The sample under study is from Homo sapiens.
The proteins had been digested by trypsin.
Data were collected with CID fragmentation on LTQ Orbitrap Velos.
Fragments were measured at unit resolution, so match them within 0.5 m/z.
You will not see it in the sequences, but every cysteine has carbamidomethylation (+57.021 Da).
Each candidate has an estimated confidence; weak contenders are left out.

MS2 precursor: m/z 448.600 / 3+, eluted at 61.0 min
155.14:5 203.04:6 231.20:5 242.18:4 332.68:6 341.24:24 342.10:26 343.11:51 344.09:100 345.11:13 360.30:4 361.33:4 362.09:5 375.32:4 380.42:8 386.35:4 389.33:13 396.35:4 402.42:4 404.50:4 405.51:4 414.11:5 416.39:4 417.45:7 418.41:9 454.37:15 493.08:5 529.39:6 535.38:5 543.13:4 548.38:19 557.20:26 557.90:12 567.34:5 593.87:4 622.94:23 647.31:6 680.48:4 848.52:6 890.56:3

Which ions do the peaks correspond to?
{"y2+": 242.18, "y3+": 341.24, "y4+": 454.37, "y5+": 567.34, "y8+": 848.52, "y9++": 493.08, "y10++": 557.20, "y11++": 622.94, "b2+": 231.20, "b3+": 360.30, "b6+": 680.48, "b7++": 389.33, "b8+": 890.56, "y10-H2O++": 548.38, "b3-H2O+": 342.10, "b7-H2O++": 380.42}

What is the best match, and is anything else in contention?
VMEK[+8.0142]PSPLLVGR[+10.0083]
Certainty: 0.99

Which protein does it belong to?
Ras GTPase-activating protein-binding protein 1 (G3BP1, Q13283), residues 2 to 13; the same sequence is also encoded elsewhere (other genes: 1).

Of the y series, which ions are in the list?
y2, y3, y4, y5, y8, y9, y10 and y11.

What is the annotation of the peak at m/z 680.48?
m/z: 680.48 | Ion: b6+ | Description: the first 6 residues (VMEKPS), charge 1+

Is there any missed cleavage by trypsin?
Missed sites: 0.